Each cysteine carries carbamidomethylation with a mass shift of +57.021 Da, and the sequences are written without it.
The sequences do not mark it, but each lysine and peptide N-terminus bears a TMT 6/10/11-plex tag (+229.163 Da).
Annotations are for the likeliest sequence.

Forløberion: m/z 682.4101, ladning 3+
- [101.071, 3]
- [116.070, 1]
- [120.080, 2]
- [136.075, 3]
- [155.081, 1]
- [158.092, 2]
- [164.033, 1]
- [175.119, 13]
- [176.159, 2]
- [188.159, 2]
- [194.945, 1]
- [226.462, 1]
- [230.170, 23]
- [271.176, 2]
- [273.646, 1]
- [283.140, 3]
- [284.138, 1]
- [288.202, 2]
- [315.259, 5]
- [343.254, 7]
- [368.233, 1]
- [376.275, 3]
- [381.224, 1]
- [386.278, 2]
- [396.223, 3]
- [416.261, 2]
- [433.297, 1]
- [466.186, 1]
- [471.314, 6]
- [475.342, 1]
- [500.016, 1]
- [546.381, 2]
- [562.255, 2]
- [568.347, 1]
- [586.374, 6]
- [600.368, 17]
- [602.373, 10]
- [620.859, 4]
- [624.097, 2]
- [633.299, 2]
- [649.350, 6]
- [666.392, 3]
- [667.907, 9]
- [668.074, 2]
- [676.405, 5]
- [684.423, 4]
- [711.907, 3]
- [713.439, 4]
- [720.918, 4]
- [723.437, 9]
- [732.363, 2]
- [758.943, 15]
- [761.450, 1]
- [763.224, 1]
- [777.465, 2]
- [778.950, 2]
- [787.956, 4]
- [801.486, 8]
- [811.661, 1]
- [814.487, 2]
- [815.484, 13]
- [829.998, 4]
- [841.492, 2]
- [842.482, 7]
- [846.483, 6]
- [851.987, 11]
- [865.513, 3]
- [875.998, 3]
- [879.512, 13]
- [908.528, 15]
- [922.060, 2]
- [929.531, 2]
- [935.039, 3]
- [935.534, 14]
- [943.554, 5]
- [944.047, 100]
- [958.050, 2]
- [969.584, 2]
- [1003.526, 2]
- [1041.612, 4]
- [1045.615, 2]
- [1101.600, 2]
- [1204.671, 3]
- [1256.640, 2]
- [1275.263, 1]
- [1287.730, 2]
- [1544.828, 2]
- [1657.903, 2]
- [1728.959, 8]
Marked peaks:
  101.071 Imm-Q
  136.075 Imm-Y
  158.092 y1-NH3
  175.119 y1
  230.170 whole tag
  271.176 y2-NH3
  288.202 y2
  315.259 a1
  343.254 b1
  396.223 internal-PGIQ
  416.261 y3
  471.314 b2
  600.368 b6^2
  602.373 y8^2
  666.392 y6-NH3
  676.405 parent-H2O^3
  713.439 b4
  723.437 y10^2
  758.943 b9^2
  778.950 y11-H2O^2
  787.956 y11^2
  814.487 a5
  815.484 b10^2
  842.482 b5
  846.483 y7
  851.987 y12^2
  879.512 b11^2
Leading candidate: LQELEKYPGIQIR [99%]
Modified residues: only the fixed ones
Elemental formula: C88[13C]8H159N21[15N]2O25
Theoretical neutral mass: 2044.2087 Da
Mass error: -0.1 ppm
Taxon: Felis catus
Order not fixed by the main ion series: Y7-G9

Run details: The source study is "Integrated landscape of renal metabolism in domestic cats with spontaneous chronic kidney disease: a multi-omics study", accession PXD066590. Sampled organism(s): Felis catus. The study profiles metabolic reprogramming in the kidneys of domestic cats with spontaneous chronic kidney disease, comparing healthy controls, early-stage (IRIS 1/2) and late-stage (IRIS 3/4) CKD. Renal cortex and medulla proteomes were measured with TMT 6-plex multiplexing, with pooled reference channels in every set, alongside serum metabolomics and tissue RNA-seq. Sample conditions: material: kidney medulla. Digestion enzyme: trypsin. Acquired on Orbitrap Fusion Lumos.